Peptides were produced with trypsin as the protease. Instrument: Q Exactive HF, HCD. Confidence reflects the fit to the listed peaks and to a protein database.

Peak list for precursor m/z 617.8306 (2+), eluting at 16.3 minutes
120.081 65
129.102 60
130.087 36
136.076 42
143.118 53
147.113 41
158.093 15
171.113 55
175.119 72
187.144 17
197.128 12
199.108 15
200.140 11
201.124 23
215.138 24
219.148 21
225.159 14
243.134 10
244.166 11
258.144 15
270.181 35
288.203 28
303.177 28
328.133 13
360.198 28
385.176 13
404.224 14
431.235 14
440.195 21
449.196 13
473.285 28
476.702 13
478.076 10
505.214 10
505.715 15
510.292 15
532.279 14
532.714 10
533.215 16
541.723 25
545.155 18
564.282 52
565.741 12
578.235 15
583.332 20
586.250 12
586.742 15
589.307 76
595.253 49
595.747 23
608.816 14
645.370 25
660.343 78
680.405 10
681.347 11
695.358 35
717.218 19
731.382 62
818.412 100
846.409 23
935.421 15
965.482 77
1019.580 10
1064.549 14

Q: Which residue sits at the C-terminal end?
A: That is arginine (R).

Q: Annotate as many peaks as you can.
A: y1 +R = 175.119, y2 +Q = 303.177, y3 +G = 360.198, y4 +A = 431.235, y5 +T = 532.279, y6 +G = 589.307, y7 +A = 660.343, y8 +A = 731.382, y9 +S = 818.412, y10 +F = 965.482, y11 +V = 1064.549, b2 +GI = 171.113, b3 +V = 270.181, y1-NH3 = 158.093, a2 = 143.118, imm(F) = 120.081

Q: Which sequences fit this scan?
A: GIVFSAAGTAGQR
Probability correct: 99%

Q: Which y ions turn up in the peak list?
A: y1, y2, y3, y4, y5, y6, y7, y8, y9, y10 and y11.

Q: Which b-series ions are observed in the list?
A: b2 and b3.

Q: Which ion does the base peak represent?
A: For m/z 818.412, the assignment is y9: the last 9 residues (SAAGTAGQR), charge 1+.